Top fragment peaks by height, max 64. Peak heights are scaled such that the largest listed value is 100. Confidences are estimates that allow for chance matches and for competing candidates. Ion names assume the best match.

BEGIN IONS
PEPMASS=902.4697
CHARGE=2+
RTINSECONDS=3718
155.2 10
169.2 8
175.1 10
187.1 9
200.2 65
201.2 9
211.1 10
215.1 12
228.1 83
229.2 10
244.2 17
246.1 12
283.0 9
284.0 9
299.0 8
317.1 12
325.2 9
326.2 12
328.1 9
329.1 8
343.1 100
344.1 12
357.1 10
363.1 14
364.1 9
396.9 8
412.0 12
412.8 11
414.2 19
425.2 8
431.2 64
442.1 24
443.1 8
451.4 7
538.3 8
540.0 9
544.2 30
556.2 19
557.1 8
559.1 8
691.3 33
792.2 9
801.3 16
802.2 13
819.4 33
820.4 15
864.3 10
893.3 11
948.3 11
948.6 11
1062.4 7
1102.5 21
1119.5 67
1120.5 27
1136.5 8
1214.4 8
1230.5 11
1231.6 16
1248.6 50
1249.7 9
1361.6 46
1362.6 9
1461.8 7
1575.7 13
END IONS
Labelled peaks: y1 = 175.1; y2 = 246.1; y9 = 1062.4; y13 = 1461.8; b2 = 187.1; b3 = 343.1; b5 = 544.2; b11 = 1214.4; y2-H2O = 228.1; b2-H2O = 169.2; b3-H2O = 325.2; b3-NH3 = 326.2; b4-H2O = 412.0; prec-H2O^2 = 893.3
Sequence: EGRSNVVDMLIMRGAR
Match confidence: 90%
Modifications: none | Monoisotopic mass: 1802.9244 Da | Precursor mass error: +0.3 ppm | Share of listed intensity explained: 27% | Bonds covered: 7 of 15 | Order taken from the database: E1-G2, S4-N5, D8-I11, M12-G14

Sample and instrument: Digest: trypsin. The experiment used HCD for fragmentation. Fragment m/z values are accurate only to about 0.5.